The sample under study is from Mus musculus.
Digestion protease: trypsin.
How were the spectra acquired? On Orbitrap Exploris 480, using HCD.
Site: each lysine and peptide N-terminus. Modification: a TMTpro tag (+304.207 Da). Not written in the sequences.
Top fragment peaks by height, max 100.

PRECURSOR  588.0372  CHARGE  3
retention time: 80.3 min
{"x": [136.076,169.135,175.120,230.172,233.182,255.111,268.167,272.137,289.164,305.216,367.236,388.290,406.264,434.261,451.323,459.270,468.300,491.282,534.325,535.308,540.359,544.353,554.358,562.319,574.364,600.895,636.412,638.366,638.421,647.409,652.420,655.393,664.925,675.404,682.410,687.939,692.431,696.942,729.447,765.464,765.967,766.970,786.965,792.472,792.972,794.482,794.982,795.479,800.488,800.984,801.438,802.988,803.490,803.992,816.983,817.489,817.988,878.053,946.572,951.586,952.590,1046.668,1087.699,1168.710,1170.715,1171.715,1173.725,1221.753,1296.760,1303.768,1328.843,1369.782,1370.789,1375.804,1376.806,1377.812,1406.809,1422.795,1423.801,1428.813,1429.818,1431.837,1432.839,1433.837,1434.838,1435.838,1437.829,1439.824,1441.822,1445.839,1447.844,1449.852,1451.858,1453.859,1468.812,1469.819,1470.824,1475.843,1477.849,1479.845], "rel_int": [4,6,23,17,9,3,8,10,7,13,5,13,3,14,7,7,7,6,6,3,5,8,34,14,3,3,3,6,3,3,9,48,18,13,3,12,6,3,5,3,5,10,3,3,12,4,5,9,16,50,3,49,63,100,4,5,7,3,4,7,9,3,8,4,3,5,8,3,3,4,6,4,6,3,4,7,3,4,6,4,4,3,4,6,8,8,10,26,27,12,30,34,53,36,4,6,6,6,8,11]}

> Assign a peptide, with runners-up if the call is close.
EGALKPVAVNR (near certain, 99%)

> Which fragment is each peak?
y1 +R at 175.120, y2 +N at 289.164, y4 +AV at 459.270, y6 +PV at 655.393, y7 +K at 1087.699, y7++ at 544.353, y8++ +L at 600.895, y9++ +A at 636.412, y10 +G at 1328.843, y10++ at 664.925, b1 +E at 434.261, b2 +G at 491.282, b3 +A at 562.319, b4 +L at 675.404, b5++ +K at 554.358, b7++ +PV at 652.420, b8++ +A at 687.939, y2-NH3 at 272.137, y6-NH3 at 638.366, a1 at 406.264, a3 at 534.325, a4 at 647.409, internal PVA at 268.167, internal PVAV at 367.236, intact tag at 305.216

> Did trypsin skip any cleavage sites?
Missed cleavages: none.

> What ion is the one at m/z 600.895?
At m/z 600.895: y8++, corresponding to the last 8 residues (LKPVAVNR), charge 2+.

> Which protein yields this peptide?
Isoform 3 of Rab GTPase-activating protein 1-like (Rabgap1l, A6H6A9-3), residues 270 to 280 (shared; other genes: 1).